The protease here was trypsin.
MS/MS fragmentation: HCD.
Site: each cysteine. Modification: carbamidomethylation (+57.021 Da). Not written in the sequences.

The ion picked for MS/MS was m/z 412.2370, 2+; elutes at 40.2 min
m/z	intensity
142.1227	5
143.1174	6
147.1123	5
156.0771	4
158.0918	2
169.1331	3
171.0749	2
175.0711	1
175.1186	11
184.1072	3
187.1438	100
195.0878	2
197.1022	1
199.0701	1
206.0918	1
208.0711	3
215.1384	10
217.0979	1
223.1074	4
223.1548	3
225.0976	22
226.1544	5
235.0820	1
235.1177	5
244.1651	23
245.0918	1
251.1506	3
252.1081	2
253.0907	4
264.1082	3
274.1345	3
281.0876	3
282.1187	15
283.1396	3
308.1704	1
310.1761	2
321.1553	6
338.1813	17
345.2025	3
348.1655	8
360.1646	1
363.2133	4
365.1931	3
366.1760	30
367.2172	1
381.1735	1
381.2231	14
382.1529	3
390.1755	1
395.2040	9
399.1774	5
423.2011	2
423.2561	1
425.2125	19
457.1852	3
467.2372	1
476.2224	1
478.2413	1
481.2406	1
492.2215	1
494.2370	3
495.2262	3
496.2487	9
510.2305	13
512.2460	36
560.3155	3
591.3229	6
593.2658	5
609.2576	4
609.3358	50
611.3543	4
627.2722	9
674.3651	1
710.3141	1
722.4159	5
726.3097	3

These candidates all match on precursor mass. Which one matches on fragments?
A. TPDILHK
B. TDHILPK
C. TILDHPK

Answer: C
Ion types: b and y; matched: 2 for A, 3 for B and 7 for C.

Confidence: confident
Fragment ions:
- 147.11: y1
- 244.17: y2
- 381.22: y3
- 496.25: y4
- 609.34: y5
- 722.42: y6
- 215.14: b2
- 226.15: y2-H2O
- 363.21: y3-H2O
- 478.24: y4-H2O
- 591.32: y5-H2O
- 187.14: a2
- 366.18: int(LDH)
Further peaks fit a co-eluting peptide: SHGIDTDSSYR/3 at m/z 413.19, with y1 175.12, b2 225.10, b3 282.12, y2 338.18, b4 395.20, y3 425.21, b5 510.23, y4 512.25, y5 627.27